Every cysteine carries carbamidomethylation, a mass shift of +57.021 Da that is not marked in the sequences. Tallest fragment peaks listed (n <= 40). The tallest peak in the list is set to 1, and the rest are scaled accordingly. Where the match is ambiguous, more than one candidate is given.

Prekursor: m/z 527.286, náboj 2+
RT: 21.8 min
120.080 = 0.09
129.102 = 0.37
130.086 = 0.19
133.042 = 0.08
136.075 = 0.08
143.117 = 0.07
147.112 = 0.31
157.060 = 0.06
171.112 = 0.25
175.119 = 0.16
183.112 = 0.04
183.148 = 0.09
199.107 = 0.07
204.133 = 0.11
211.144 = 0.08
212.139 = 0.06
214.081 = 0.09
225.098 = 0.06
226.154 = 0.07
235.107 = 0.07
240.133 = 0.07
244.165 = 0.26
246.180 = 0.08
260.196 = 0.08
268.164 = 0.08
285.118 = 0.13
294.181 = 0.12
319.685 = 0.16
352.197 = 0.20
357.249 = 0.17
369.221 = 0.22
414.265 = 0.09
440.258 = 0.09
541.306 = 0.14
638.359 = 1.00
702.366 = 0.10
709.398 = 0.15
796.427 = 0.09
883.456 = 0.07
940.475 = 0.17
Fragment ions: y1 +R 175.119, y3 +PP 369.221, y4 +A 440.258, y5 +T 541.306, y6 +P 638.359, y6^2+ 319.685, y7 +A 709.398, y8 +S 796.427, y9 +S 883.456, y10 +G 940.475, b2 +LG 171.112, y3-17 352.197, b3-18 240.133, a2 143.117, internal PT 199.107
Matches:
1. LGSSAPTAPPR - 99%
PTMs: none
Chemical formula: C45H76N14O15
Intensity explained: 50%
Protein's organism: Mus musculus
Observed mass: 1052.557 Da

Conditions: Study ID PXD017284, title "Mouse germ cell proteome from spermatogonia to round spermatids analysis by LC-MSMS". Sample organism: Mus musculus. Sample conditions: material: male germ cells; fraction: fraction 3. Protease used: trypsin. The fragmentation method was HCD, and the measurements were made on Q Exactive HF.